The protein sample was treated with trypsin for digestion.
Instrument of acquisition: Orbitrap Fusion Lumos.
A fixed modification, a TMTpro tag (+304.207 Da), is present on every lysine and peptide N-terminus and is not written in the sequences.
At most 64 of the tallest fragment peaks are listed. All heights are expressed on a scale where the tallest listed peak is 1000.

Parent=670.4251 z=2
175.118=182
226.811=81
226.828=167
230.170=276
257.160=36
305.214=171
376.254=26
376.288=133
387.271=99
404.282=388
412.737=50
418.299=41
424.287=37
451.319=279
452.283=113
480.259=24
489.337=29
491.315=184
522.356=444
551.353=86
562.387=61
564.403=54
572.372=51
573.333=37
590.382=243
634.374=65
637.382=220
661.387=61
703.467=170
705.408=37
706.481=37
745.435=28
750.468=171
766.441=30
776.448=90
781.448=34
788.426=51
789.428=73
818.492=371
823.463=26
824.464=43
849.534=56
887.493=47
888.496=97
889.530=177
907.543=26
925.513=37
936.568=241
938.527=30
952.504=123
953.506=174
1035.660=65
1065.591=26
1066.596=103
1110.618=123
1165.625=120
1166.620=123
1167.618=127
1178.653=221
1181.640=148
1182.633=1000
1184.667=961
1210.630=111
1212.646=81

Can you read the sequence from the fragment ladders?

The precursor at m/z 670.4251, charge 2+, has a neutral mass of 1338.836 Da.

From a start of water plus a proton (19.018), the y ions read from the C-terminal end:
y1 451.319: +432.301 = K(+304.21)
y2 522.356: +71.037 = A
y3 637.382: +115.026 = D
y4 750.468: +113.086 = L/I
y5 849.534: +99.066 = V
y6 936.568: +87.034 = S
Final y -> MH+: 403.27 = V with the terminal +304.21

b ladder from the N-terminus, baseline proton = 1.007:
b1 404.282: +403.275 = V with the terminal +304.21
b2 491.315: +87.033 = S
b3 590.382: +99.067 = V
b4 703.467: +113.085 = L/I
b5 818.492: +115.025 = D
b6 889.530: +71.038 = A
Remaining mass between the last b ion and MH+ - H2O: 432.30 = K(+304.21)

The sequence assigned to this spectrum is VSVIDAK, and its computed mass is 1338.837 Da. Note that the steps do not separate L from I.

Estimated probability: 0.99
Assigned peaks: [(522.36, "y2"), (404.28, "b1"), (818.49, "b5"), (451.32, "y1"), (590.38, "b3"), (936.57, "y6"), (637.38, "y3"), (491.32, "b2"), (889.53, "b6"), (305.21, "whole tag"), (750.47, "y4"), (703.47, "b4"), (376.29, "a1"), (562.39, "a3"), (849.53, "y5"), (572.37, "b3-18")]
Probable second peptide in the scan: FVSQGELVR/2 at m/z 669.89, with y1 175.12, y3 387.27, b2 551.35, y5 573.33, b4 766.44, y7 788.43, b5 823.46, y8 887.49, b6 952.50, b7 1065.59